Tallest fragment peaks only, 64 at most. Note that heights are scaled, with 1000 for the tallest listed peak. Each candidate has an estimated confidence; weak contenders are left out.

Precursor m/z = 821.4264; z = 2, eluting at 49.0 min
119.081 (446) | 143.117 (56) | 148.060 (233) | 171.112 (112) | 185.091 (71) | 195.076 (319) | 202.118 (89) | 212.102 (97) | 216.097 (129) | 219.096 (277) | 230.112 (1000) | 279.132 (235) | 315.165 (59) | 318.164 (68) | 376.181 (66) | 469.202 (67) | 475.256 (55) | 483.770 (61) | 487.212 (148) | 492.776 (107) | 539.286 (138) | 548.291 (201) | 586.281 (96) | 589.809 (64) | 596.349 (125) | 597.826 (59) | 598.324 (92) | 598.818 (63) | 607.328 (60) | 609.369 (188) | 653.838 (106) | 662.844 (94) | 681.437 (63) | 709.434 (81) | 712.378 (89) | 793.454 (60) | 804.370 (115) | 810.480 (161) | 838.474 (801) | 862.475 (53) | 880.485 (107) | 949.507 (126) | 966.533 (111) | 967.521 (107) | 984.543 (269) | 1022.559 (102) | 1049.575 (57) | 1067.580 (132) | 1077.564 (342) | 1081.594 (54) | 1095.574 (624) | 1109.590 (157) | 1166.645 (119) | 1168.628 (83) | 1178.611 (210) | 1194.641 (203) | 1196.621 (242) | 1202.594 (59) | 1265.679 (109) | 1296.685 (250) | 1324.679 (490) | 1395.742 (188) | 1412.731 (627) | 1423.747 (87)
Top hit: TQPIRIEPSSSQVAE [0.99]
Mods: none; Elemental formula: C69H116N20O26; Theoretical neutral mass: 1640.8370 Da; Error: +0.8 ppm; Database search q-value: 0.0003; Protein match: Basement membrane-specific heparan sulfate proteoglycan core protein (HSPG2, P98160); Protein positions: 2340-2354; Organism: Homo sapiens; Order not fixed by the main ion series: T1-Q2, P3-I4, P8-S9
Peak annotations: 148.06 y1, 219.10 y2, 318.16 y3, 804.37 y8, 1202.59 y11, 1412.73 y13, 230.11 b2, 596.35 b5, 709.43 b6, 838.47 b7, 1022.56 b9, 1109.59 b10, 1196.62 b11, 598.82 b11^2, 1324.68 b12, 662.84 b12^2, 1423.75 b13, 712.38 b13^2, 212.10 b2-18, 1178.61 b11-18, 589.81 b11-18^2, 653.84 b12-18^2, 202.12 a2, 681.44 a6, 810.48 a7, 1081.59 a10, 1168.63 a11, 1296.69 a12, 143.12 int. VA-28, 171.11 int. VA, 185.09 int. PS, 216.10 int. SQ, 315.17 int. SQV, 487.21 int. PSSSQ, 586.28 int. PSSSQV, 609.37 int. PIRIE

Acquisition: This sample is of Homo sapiens origin. Sample conditions: material: tumor tissue; clinical group: clear cell renal cell carcinoma; extract: HLA class II peptides (Tü39 and L243 immunoprecipitation). The peptides were not produced by a protease digestion step. Instrument used: LTQ Orbitrap. Fragmentation used: HCD.